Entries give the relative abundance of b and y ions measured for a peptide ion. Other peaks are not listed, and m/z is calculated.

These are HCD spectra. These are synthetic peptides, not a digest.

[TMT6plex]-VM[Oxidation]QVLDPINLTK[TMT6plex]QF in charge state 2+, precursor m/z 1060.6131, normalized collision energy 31
329.239 32 "b1"
476.274 8 "b2"
604.333 12 "b3"
651.403 18 "y3"
703.401 20 "b4"
752.450 24 "y4"
816.485 15 "b5"
865.534 9 "y5"
914.044 20 "b12^2"
931.512 72 "b6"
978.074 20 "b13^2"
979.577 19 "y6"
1092.661 2 "y7"
1141.649 5 "b8"
1189.714 100 "y8"
1255.692 3 "b9"
1304.741 19 "y9"
1368.776 2 "b10"
1417.825 15 "y10"
1469.823 1 "b11"
1516.894 4 "y11"
1644.952 2 "y12"
1791.988 1 "y13"

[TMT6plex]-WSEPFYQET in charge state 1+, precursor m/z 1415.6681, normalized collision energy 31
377.167 2 "y3"
416.250 29 "b1"
503.282 29 "b2"
540.230 2 "y4"
632.324 100 "b3"
729.377 15 "b4"
784.351 12 "y6"
876.445 35 "b5"
1039.509 24 "b6"
1167.567 19 "b7"
1296.610 14 "b8"

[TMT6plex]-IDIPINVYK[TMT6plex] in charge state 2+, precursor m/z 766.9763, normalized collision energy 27
343.254 40 "b1"
376.276 40 "y1"
458.281 80 "b2"
571.365 80 "b3"
752.450 40 "y4"
962.587 100 "y6"
1075.671 40 "y7"

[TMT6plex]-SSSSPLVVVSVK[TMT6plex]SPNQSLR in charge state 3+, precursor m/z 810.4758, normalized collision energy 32
175.119 48 "y1"
317.202 9 "b1"
404.234 6 "b2"
578.298 25 "b4"
579.843 14 "y8^2"
617.337 5 "y5"
629.377 9 "y9^2"
672.893 32 "y10^2"
714.389 24 "y6"
722.428 27 "y11^2"
771.962 20 "y12^2"
788.435 100 "b6"
801.421 96 "y7"
815.003 60 "b12^2"
858.519 22 "b13^2"
887.504 45 "b7"
926.565 22 "y15^2"
964.067 6 "b15^2"
986.572 30 "b8"
1057.113 18 "y18^2"
1071.612 11 "b17^2"
1085.640 12 "b9"
1128.154 21 "b18^2"
1158.679 25 "y8"
1257.748 14 "y9"
1344.780 32 "y10"
1443.848 11 "y11"
1542.917 14 "y12"

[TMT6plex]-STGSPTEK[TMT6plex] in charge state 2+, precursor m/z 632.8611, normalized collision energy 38
317.202 48 "b1"
376.276 80 "y1"
418.250 26 "b2"
475.271 29 "b3"
505.318 23 "y2"
562.303 72 "b4"
703.419 100 "y4"
760.404 21 "b6"
790.451 12 "y5"
847.472 23 "y6"
889.446 31 "b7"
948.520 47 "y7"

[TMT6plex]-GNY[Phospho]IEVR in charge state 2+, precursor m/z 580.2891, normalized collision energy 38
175.119 70 "y1"
274.187 100 "y2"
287.192 7 "b1"
401.235 14 "b2"
403.230 4 "y3"
516.314 3 "y4"
644.264 33 "b3"
757.348 23 "b4"
759.344 3 "y5"
873.387 4 "y6"
886.391 47 "b5"
985.459 15 "b6"

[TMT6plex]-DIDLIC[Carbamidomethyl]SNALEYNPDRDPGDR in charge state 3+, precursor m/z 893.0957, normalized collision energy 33
175.119 18 "y1"
345.197 8 "b1"
358.178 13 "y6^2"
444.220 100 "y4"
458.281 2 "b2"
573.308 18 "b3"
602.771 3 "y10^2"
686.392 9 "b4"
799.476 11 "b5"
959.507 1 "b6"
996.447 2 "y17^2"
1046.539 2 "b7"
1052.990 5 "y18^2"
1117.533 85 "b17^2"
1160.582 4 "b8"
1167.045 3 "y20^2"
1231.619 4 "b9"
1252.084 6 "b20^2"
1473.746 1 "b11"

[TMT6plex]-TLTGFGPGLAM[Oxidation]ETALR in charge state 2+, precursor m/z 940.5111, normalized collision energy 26
175.119 53 "y1"
288.203 6 "y2"
331.218 64 "b1"
359.240 9 "y3"
444.302 76 "b2"
460.288 46 "y4"
545.350 76 "b3"
589.330 7 "y5"
602.371 39 "b4"
736.366 8 "y6"
749.440 100 "b5"
775.406 7 "y15^2"
806.461 66 "b6"
807.403 22 "y7"
920.487 5 "y8"
960.535 10 "b8"
1073.619 29 "b9"
1074.561 44 "y10"
1131.583 53 "y11"
1144.656 15 "b10"
1278.651 16 "y12"
1291.692 5 "b11"
1335.673 35 "y13"
1420.734 14 "b12"
1436.720 34 "y14"
1521.782 5 "b13"
1549.804 16 "y15"
1592.819 6 "b14"

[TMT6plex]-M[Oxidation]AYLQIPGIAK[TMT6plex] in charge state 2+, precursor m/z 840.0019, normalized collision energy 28
376.276 15 "y1"
377.206 9 "b1"
447.313 15 "y2"
448.243 7 "b2"
560.397 2 "y3"
611.306 8 "b3"
617.418 4 "y4"
714.471 100 "y5"
724.390 10 "b4"
827.555 18 "y6"
852.449 23 "b5"
955.614 9 "y7"
965.533 40 "b6"
1068.698 7 "y8"
1231.761 6 "y9"
1302.798 4 "y10"